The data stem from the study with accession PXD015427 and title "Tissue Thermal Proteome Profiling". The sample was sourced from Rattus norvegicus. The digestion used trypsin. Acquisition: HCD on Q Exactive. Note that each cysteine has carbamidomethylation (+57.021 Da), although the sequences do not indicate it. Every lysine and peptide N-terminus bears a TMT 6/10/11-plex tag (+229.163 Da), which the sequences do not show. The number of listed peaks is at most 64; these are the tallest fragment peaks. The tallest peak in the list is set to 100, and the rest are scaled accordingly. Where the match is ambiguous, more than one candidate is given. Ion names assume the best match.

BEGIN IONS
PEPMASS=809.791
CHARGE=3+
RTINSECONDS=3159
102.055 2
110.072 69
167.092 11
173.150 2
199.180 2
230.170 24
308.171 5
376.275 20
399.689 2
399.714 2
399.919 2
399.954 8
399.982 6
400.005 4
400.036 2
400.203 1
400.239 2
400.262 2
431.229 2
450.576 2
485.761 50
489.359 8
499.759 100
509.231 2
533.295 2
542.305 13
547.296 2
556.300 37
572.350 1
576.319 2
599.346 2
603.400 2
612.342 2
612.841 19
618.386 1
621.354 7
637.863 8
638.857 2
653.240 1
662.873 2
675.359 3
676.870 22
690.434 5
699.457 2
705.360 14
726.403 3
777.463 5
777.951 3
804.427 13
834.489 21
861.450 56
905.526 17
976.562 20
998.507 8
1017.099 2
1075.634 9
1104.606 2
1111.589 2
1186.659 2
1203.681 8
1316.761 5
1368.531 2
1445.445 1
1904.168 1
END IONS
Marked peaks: {"b8 2+": 499.759, "H immonium": 110.072, "b7": 861.450, "b9 2+": 556.300, "tag ion": 230.170, "b11 2+": 676.870, "y6": 834.489, "y1": 376.275, "y8": 976.562, "b10 2+": 612.841, "y7": 905.526, "b5": 705.360, "b6": 804.427, "y9": 1075.634, "y10": 1203.681, "y2": 489.359, "b8": 998.507, "y4": 690.434, "y5": 777.463, "y11": 1316.761, "internal-GHL": 308.171, "b12 2+": 726.403, "y10-NH3": 1186.659, "y3": 603.400, "b9-H2O 2+": 547.296, "E immonium": 102.055, "b4": 576.319, "b9": 1111.589}
Candidate: TGSTEVGHLIQVAAGSSNLK (0.99)
Modified residues: only the fixed ones; Monoisotopic mass: 2426.3535 Da; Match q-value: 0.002; Protein match: Aldehyde dehydrogenase, mitochondrial (Aldh2, P11884); Measured neutral mass: 2426.351 Da; Order not shown by the fragments: T1-T4